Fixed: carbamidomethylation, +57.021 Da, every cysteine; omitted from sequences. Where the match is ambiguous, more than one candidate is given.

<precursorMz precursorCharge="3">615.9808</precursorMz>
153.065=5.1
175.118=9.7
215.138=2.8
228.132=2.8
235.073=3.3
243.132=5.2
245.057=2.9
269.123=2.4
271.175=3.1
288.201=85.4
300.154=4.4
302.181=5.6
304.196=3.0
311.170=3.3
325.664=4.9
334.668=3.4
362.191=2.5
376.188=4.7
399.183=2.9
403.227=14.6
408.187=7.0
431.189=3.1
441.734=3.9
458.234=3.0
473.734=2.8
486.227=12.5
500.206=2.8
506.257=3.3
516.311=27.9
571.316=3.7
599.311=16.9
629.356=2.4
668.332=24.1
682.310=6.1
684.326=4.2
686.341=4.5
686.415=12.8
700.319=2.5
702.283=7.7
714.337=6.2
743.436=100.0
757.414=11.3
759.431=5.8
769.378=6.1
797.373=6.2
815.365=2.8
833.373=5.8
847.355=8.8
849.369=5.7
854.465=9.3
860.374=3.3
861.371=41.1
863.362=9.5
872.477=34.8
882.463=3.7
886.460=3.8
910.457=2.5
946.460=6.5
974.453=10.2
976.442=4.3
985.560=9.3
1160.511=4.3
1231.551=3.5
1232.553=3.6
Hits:
  ERAEIS[Formyl]M[Oxidation]LEGAVLDIR [highly likely]
PTMs: formylation on S6 and oxidation on M7; Molecular formula: C77H132N22O28S; Calculated monoisotopic mass: 1844.9302 Da; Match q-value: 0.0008; Protein: Glutathione S-transferase class-mu 26 kDa isozyme (P08515); Taxon: Schistosoma japonicum; Measured neutral mass: 1844.921 Da; Order taken from the database: E1-E4
Explained peaks: 175.118 y1 +R, 288.201 y2 +I, 403.227 y3 +D, 516.311 y4 +L, 686.415 y6 +AV, 743.436 y7 +G, 872.477 y8 +E, 985.560 y9 +L, 486.227 b4, 599.311 b5 +I, 714.337 b6 +S[Formyl], 861.371 b7 +M[Oxidation], 431.189 b7++, 974.453 b8 +L, 1160.511 b10 +EG, 1231.551 b11 +A, 271.175 y2-NH3, 854.465 y8-H2O, 269.123 b2-NH3, 797.373 b7-CH4SO, 910.457 b8-CH4SO, 458.234 a4, 571.316 a5, 686.341 a6, 833.373 a7, 946.460 a8, 215.138 internal EI-CO, 228.132 internal GAV, 243.132 internal EI, 300.154 internal LEG, 1232.553 b11 13C

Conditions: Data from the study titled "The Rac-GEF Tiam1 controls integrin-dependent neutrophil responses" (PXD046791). Sample source (organism): Mus musculus. Conditions of this sample: material: neutrophils; treatment: fMLP; bait GST-Rac1-G15A; extract: GST-Rac1-G15A pull-down, high-pH reversed-phase fractions. enzyme=trypsin. Acquisition: HCD on Orbitrap Fusion Lumos.